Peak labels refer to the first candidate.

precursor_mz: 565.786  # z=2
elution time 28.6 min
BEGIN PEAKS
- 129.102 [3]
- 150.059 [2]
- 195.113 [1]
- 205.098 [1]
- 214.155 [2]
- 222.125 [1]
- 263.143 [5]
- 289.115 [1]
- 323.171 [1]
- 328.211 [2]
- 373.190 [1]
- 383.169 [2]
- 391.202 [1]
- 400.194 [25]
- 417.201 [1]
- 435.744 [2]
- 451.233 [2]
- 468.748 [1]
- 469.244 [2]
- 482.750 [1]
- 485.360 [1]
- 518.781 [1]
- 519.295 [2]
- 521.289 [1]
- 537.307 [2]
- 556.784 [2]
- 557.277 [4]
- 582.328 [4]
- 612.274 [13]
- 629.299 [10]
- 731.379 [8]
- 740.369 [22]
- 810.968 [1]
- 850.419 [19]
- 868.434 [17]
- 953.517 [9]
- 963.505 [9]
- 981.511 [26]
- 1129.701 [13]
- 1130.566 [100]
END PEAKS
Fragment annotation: 150.059 y(1) +M; 263.143 y(2) +L; 391.202 y(3) +Q; 519.295 y(4) +K; 731.379 y(6) +PD; 400.194 b(3) +RQD; 612.274 b(5) +PD; 740.369 b(6) +K; 868.434 b(7) +Q; 981.511 b(8) +L; 373.190 y(3)-H2O; 383.169 b(3)-NH3; 850.419 b(7)-H2O; 963.505 b(8)-H2O; 482.750 b(8)-NH3²⁺; 953.517 a(8); 556.784 precursor-H2O²⁺; 557.277 precursor-NH3²⁺; 1130.566 precursor; 469.244 internal-PDKQ; 582.328 internal-PDKQL
Candidate: RQDPDKQLM 0.99
Modifications: none | Elemental formula: C46H79N15O16S | Calculated monoisotopic mass: 1129.5550 Da | Intensity explained: 85% | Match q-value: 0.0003 | From protein: E3 ubiquitin-protein ligase UHRF1 (UHRF1, Q96T88) | Taxon: Homo sapiens

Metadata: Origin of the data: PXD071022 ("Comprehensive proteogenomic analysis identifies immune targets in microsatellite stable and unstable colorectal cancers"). The sample derives from Homo sapiens. Sample conditions: material: primary tumor tissue (colon); clinical group: mucinous adenocarcinoma; extract: HLA class I peptides (W6/32 immunoprecipitation). The workflow contained no protease digestion step. The instrument in this experiment was Orbitrap Ascend.